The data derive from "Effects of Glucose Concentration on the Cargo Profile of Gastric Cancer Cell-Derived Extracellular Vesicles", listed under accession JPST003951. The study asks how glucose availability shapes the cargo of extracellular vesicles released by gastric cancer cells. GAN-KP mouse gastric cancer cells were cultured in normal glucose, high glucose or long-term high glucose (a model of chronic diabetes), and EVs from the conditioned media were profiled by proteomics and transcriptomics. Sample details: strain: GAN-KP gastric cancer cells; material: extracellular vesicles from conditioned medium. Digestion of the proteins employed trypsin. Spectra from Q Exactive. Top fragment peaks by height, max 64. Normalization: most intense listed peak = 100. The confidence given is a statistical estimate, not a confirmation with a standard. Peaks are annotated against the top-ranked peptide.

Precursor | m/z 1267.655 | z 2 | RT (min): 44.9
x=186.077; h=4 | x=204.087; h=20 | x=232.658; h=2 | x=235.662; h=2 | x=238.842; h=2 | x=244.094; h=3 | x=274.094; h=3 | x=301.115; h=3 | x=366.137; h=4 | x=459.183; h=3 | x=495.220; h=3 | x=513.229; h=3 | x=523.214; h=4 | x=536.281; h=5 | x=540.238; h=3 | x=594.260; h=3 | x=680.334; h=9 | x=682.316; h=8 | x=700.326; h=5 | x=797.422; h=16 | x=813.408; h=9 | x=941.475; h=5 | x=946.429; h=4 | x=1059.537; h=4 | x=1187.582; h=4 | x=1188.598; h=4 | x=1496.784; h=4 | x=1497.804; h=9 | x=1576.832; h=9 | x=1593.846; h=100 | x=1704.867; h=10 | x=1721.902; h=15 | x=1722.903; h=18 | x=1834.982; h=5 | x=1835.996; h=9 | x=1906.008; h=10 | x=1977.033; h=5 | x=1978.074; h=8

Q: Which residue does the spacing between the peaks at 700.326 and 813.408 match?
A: The step is 113.082; leucine or isoleucine (L/I) has residue mass 113.084 and matches it.

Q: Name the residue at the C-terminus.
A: R, arginine.

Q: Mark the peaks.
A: {"1593.846": "y14", "1722.903": "y15 isotope", "797.422": "y14^2+", "1721.902": "y15", "1906.008": "y17", "1704.867": "y15-NH3", "1835.996": "y16 isotope", "813.408": "b9", "1576.832": "y14-NH3", "680.334": "y6", "682.316": "b8-H2O", "536.281": "y4", "1834.982": "y16", "1977.033": "y18", "941.475": "b10", "700.326": "b8", "1188.598": "y22^2+", "1496.784": "y13", "946.429": "y8", "1187.582": "y10", "1059.537": "y9", "301.115": "internal GNE", "459.183": "b5", "540.238": "b6-H2O", "244.094": "internal NE"}

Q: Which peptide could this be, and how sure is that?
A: GTGNEVAALQPPLVQLHEGSPYTR - 99%

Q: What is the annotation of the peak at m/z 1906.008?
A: The ion observed at m/z 1906.008 is y17. It represents the last 17 residues (ALQPPLVQLHEGSPYTR), charge 1+.

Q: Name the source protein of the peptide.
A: Collagen alpha-1(XVIII) chain (Col18a1, P39061), residues 1515 to 1538.

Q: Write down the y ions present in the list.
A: y4, y6, y8, y9, y10, y13, y14, y15, y16, y17, y18 and y22.

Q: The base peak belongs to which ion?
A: Ion: y14. m/z: 1593.846. Corresponds to the last 14 residues (PPLVQLHEGSPYTR), charge 1+.